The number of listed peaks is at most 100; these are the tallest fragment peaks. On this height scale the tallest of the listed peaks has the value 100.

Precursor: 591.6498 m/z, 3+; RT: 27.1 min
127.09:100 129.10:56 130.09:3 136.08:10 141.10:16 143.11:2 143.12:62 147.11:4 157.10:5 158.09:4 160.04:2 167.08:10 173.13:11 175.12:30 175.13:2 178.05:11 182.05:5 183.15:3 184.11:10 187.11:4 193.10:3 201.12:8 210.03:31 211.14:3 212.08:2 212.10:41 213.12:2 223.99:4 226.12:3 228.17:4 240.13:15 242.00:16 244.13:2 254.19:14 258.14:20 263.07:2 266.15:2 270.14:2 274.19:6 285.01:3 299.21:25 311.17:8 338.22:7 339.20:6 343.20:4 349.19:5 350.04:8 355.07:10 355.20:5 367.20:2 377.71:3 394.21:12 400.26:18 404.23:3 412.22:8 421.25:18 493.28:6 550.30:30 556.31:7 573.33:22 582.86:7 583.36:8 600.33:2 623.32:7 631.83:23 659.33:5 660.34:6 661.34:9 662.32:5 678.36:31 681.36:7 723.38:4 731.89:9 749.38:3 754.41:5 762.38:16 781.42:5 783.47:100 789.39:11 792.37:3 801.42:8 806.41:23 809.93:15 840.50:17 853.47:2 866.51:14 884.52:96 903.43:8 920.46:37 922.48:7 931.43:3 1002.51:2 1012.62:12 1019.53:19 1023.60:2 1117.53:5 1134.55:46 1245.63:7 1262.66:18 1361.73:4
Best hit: [Carbamidomethyl]-PGVTVKDVNQQEFVR (likely, 80%)
Neutral mass: 1771.928 Da
Interpreted peaks: [(127.09, "a1"), (129.10, "GV-CO internal"), (157.10, "GV internal"), (158.09, "y1-NH3"), (173.13, "VT-CO internal"), (175.12, "y1"), (184.11, "a2"), (201.12, "VT internal"), (212.10, "b2"), (228.17, "VK internal"), (240.13, "GVT-H2O internal"), (244.13, "KD internal"), (258.14, "GVT internal"), (274.19, "y2"), (311.17, "b3"), (343.20, "VKD internal"), (377.71, "b7++"), (394.21, "b4-H2O"), (404.23, "y3-NH3"), (412.22, "b4"), (421.25, "y3"), (493.28, "b5-H2O"), (550.30, "y4"), (623.32, "y10-NH3++"), (631.83, "y10++"), (660.34, "y5-H2O"), (661.34, "y5-NH3"), (678.36, "y5"), (681.36, "y11++"), (723.38, "y12-NH3++"), (731.89, "y12++"), (754.41, "b7"), (781.42, "y13++"), (789.39, "y6-NH3"), (801.42, "y14-NH3++"), (806.41, "y6"), (809.93, "y14++"), (853.47, "b8"), (903.43, "y7-NH3"), (920.46, "y7"), (1002.51, "y8-NH3"), (1019.53, "y8"), (1117.53, "y9-NH3"), (1134.55, "y9"), (1245.63, "y10-NH3"), (1262.66, "y10"), (1361.73, "y11")]

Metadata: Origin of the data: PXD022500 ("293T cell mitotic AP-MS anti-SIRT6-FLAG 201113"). The sample was taken from Homo sapiens. Recorded for this sample: strain: HEK293T; material: cells; treatment: paclitaxel (mitotic arrest); time: mitosis; medium: DMEM with 10% fetal bovine serum; extract: anti-FLAG immunoprecipitation, in-gel digest. The digest was prepared with trypsin. Measured on Q Exactive HF (HCD).